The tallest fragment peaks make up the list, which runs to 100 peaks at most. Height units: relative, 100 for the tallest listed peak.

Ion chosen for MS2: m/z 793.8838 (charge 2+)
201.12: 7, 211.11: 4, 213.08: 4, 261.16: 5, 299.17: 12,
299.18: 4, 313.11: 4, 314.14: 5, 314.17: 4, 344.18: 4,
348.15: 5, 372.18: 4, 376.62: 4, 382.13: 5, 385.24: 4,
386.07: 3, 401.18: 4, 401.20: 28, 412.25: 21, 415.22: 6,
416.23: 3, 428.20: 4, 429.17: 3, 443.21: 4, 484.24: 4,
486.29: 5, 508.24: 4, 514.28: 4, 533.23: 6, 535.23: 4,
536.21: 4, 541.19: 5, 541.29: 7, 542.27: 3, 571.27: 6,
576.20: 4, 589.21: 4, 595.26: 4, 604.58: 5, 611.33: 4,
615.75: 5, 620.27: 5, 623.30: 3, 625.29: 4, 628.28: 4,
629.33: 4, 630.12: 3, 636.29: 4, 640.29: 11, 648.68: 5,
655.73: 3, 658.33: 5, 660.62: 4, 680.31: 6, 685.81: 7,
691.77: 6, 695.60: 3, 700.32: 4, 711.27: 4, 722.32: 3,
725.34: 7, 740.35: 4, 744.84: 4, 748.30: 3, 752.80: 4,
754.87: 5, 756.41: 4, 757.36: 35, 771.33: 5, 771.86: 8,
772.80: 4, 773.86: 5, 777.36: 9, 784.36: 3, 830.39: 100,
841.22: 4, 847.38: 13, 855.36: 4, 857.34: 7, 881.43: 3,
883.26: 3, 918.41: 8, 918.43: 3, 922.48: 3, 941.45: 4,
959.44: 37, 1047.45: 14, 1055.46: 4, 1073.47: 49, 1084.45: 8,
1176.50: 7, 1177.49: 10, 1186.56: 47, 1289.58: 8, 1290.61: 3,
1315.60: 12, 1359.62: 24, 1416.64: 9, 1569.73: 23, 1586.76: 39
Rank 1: AVTELNEPLSNEDR
Conf.: confident
PTMs: none; Calculated mass: 1585.7584 Da; Precursor error: -3.4 ppm; Matched intensity: 45%; Bond coverage: 8 of 13; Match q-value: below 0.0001; From protein: 14-3-3 protein eta (YWHAH, P68509); Location: 29-42; Taxon: Bos taurus; Precursor neutral mass: 1585.753 Da; Stretches of unproven order: A1-V2, P8-L9, N11-R14
Ions assigned: 344.18 internal TEL, 401.18 y(3)-H2O, 401.20 b(4), 514.28 b(5), 533.23 y(4), 620.27 y(5), 700.32 y(12)-NH3++, 740.35 b(7)-NH3, 757.36 b(7), 830.39 y(7), 959.44 y(8), 1055.46 y(9)-H2O, 1073.47 y(9), 1186.56 y(10), 1315.60 y(11), 1416.64 y(12), 1586.76 prec

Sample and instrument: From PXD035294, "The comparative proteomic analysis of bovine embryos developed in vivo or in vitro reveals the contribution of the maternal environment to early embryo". The material is from Bos taurus. The sample: material: pool of 4 embryos; time: 4-6 cell stage. Digestion was done with trypsin. Acquisition was done on timsTOF.